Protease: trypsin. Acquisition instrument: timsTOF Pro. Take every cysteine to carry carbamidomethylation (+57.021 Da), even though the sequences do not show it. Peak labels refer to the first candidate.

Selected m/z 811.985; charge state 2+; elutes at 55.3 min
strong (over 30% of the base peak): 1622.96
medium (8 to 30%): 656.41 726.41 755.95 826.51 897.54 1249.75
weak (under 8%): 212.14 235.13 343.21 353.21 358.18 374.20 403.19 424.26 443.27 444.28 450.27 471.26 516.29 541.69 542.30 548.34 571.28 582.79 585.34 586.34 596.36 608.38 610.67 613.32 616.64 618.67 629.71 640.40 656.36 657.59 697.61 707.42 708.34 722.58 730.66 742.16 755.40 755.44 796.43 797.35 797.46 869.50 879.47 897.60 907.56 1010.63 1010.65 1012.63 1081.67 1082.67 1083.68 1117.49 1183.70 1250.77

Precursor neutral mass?
The neutral mass is 1621.955 Da, from (m/z − 1.00728) × 2.

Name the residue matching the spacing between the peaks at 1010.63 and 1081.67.
The distance between the peaks is 71.04, which fits the residue mass of alanine (A), 71.04.

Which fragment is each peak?
343.21 = y3 | 656.41 = y6 | 826.51 = y8 | 897.54 = y9 | 1010.63 = y10 | 1081.67 = y11 | 1249.75 = y13 | 755.44 = y15^2+ | 374.20 = b3 | 471.26 = b4 | 542.30 = b5 | 613.32 = b6 | 726.41 = b7 | 797.46 = b8 | 443.27 = a4 | 585.34 = a6 | 1622.96 = prec | 353.21 = int. PAAL

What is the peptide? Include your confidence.
LPYPAALAAVTLVPAR - very strong, 99%

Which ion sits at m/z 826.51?
Peak at m/z 826.51, assigned y8: the last 8 residues (AVTLVPAR), charge 1+.